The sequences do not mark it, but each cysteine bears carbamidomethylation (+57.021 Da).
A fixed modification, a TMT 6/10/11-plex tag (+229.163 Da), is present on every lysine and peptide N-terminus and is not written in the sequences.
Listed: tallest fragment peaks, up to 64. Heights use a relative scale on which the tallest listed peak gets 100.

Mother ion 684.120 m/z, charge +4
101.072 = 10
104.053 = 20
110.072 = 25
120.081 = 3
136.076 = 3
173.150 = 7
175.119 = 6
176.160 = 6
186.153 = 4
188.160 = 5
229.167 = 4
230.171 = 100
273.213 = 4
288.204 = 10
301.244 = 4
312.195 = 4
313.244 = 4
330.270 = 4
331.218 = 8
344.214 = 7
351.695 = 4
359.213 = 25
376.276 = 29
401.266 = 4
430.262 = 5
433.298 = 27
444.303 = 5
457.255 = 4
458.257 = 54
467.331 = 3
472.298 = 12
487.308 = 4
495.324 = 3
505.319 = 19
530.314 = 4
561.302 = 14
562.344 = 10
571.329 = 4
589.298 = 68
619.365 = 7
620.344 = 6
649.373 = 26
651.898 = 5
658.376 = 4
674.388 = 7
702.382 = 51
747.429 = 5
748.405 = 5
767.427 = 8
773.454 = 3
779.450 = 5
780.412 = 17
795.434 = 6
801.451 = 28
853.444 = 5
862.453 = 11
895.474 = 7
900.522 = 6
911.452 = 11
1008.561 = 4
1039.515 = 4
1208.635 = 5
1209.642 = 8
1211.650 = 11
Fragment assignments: y1 at 376.276 | y2 at 433.298 | y3 at 562.344 | y4 at 649.373 | y5 at 780.412 | y6 at 911.452 | y7 at 1039.515 | y9++ at 767.427 | y11++ at 853.444 | b1 at 344.214 | b2 at 458.257 | b3 at 589.298 | b4 at 702.382 | b5 at 801.451 | b6 at 900.522 | b10++ at 779.450 | a2 at 430.262 | a3 at 561.302 | a4 at 674.388 | a5 at 773.454 | internal-KH-CO at 467.331 | internal-KH at 495.324 | internal-GDK at 530.314 | internal-QGDK at 658.376 | imm Q at 101.072 | imm M at 104.053 | imm H at 110.072 | tag ion at 230.171
Proposed sequence: NNMIVVQGDKHQMMSEGK
Probability correct: 99%
Not ruled out: nothing close
Matched intensity: 70%
From protein: Titin (Ttn, A2ASS6)
Protein positions: 14736-14753
Taxon: Mus musculus

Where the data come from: The analysed material came from Mus musculus. Sample details: material: skeletal muscle. The protease here was trypsin. The peptides were measured on Q Exactive HF.